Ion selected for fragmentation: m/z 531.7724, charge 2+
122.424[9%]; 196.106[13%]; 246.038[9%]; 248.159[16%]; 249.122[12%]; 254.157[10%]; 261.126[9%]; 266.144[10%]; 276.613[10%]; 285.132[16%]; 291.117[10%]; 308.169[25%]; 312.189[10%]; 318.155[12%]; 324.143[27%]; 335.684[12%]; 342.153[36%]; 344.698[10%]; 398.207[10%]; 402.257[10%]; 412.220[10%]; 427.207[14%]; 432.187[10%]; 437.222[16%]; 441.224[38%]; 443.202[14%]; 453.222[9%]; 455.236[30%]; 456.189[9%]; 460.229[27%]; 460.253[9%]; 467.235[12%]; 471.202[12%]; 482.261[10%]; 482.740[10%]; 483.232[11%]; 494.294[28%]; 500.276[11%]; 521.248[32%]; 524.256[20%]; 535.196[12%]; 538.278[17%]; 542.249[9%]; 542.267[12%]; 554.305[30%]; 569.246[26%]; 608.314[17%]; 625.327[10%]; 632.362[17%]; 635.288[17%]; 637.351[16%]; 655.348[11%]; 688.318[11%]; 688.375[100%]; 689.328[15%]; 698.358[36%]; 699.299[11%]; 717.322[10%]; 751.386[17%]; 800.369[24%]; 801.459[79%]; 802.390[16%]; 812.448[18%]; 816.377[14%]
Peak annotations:
| m/z | ion |
|---|---|
| 248.159 | y2 |
| 276.613 | b5-NH3++ |
| 285.132 | b5++ |
| 308.169 | int IGH |
| 335.684 | y6-H2O++ |
| 342.153 | int GHF |
| 432.187 | b4 |
| 441.224 | int GHFV |
| 455.236 | int IGHF |
| 494.294 | y4 |
| 569.246 | b5 |
| 688.375 | y6 |
| 751.386 | b7-CH4SO |
| 801.459 | y7 |
ID: NM(+15.99)IGHFVTK
Match confidence: confident
PTMs: oxidation on M2 | Chemical formula: C47H75N13O13S | Monoisotopic mass: 1061.5328 Da | Mass error: -2.4 ppm | Matched intensity: 38% | Bonds covered: 5 of 8 | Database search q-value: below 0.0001 | Observed mass: 1061.530 Da

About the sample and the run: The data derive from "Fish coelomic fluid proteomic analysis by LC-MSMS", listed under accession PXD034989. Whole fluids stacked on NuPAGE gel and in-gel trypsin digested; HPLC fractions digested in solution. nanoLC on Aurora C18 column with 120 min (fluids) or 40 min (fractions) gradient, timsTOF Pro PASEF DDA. Enzyme: trypsin. Acquired on timsTOF Pro.